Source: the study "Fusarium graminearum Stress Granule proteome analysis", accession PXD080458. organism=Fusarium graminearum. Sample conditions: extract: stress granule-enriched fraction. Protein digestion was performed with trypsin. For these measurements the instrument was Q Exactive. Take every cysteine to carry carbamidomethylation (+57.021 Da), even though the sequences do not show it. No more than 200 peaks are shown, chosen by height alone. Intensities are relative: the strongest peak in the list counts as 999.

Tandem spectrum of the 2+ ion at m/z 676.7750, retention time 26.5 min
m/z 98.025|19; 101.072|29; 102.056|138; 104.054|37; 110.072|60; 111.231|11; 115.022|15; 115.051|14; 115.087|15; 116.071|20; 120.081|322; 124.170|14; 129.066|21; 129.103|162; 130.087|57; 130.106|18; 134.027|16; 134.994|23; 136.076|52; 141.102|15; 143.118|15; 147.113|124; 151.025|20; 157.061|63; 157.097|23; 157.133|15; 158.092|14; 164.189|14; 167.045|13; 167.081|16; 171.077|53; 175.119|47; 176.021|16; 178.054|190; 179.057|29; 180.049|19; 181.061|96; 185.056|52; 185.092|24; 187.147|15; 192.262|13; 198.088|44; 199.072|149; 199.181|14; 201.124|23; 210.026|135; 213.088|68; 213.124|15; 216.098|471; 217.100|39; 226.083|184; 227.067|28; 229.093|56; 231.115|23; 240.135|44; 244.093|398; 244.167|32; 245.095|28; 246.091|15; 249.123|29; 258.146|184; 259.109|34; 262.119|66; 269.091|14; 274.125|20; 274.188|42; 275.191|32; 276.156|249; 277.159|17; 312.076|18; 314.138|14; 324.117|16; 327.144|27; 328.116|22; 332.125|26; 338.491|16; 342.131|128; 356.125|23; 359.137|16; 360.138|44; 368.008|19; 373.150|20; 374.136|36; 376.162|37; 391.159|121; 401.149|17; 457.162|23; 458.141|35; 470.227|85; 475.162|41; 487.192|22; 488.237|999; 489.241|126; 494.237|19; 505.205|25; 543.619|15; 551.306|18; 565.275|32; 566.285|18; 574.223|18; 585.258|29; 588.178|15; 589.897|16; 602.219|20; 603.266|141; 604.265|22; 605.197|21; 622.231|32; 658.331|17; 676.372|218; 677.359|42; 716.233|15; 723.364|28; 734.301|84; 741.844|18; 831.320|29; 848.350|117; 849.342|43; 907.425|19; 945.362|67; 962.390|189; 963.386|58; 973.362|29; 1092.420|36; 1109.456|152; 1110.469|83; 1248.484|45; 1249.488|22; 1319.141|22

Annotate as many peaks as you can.
| m/z | ion |
|---|---|
| 102.056 | immonium E |
| 104.054 | immonium M |
| 120.081 | immonium F |
| 129.103 | y(1)-H2O |
| 130.087 | y(1)-NH3 |
| 130.106 | y(1)-H2O 13C |
| 147.113 | y(1) |
| 185.092 | int. DP-CO |
| 213.088 | int. DP |
| 216.098 | a(2) |
| 217.100 | a(2) 13C |
| 226.083 | b(2)-H2O |
| 227.067 | b(2)-NH3 |
| 229.093 | int. NN |
| 244.093 | b(2) |
| 245.095 | b(2) 13C |
| 246.091 | int. NM |
| 258.146 | y(2)-H2O |
| 262.119 | int. FN |
| 276.156 | y(2) |
| 277.159 | y(2) 13C |
| 324.117 | int. PDE-H2O |
| 328.116 | int. DPD |
| 342.131 | int. PDE |
| 373.150 | b(3)-H2O |
| 374.136 | b(3)-NH3 |
| 376.162 | int. FNN |
| 391.159 | b(3) |
| 470.227 | y(4)-H2O |
| 475.162 | int. NNMD |
| 487.192 | b(4)-H2O |
| 488.237 | y(4) |
| 489.241 | y(4) 13C |
| 505.205 | b(4) |
| 585.258 | y(5)-H2O |
| 602.219 | b(5)-NH3 |
| 603.266 | y(5) |
| 604.265 | y(5) 13C |
| 734.301 | y(6) |
| 831.320 | y(7)-NH3 |
| 848.350 | y(7) |
| 945.362 | y(8)-NH3 |
| 962.390 | y(8) |
| 963.386 | y(8) 13C |
| 1109.456 | y(9) |
| 1110.469 | y(9) 13C |

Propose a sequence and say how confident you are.
NEFNNMDPDEK
ID confidence: confident, 99%

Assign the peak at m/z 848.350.
That peak, m/z 848.350, is y(7): the last 7 residues (NMDPDEK), charge 1+.